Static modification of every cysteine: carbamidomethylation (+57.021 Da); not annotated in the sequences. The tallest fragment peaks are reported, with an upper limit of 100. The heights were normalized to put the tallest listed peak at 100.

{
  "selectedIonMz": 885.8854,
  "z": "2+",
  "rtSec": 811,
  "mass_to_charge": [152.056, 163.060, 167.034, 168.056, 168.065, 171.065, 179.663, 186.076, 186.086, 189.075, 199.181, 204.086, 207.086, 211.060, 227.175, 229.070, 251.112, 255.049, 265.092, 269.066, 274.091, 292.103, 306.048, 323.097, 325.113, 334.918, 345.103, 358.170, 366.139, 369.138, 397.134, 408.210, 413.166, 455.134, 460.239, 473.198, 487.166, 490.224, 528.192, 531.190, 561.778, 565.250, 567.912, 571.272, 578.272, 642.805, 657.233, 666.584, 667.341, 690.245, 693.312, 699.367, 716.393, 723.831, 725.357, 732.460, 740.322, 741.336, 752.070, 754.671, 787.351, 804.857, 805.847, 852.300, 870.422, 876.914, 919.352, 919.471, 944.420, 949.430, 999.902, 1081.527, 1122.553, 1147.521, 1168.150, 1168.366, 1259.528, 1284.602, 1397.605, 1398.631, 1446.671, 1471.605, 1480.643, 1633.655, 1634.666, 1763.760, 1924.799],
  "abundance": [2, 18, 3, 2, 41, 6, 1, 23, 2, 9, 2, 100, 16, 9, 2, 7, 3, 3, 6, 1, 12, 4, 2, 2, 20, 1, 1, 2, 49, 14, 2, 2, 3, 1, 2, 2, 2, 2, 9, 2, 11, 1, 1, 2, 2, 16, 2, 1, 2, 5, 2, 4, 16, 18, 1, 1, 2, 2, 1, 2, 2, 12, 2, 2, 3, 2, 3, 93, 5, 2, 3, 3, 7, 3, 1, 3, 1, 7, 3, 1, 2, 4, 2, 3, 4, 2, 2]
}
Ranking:
1. NASAELK carrying about 1038 Da of N-glycan of unsettled composition (prob. 90%)
Precursor neutral mass: 1769.756 Da
Assignments: 168.07 -> oxonium HexNAc-2H2O; 186.08 -> oxonium HexNAc-H2O; 186.09 -> b(2); 204.09 -> oxonium HexNAc; 366.14 -> oxonium HexHexNAc; 473.20 -> b(5); 528.19 -> oxonium Hex2HexNAc; 642.81 -> Y2+Fuc++; 1081.53 -> Y1+Fuc; 1284.60 -> Y2+Fuc

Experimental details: Digested with trypsin. These are HCD spectra.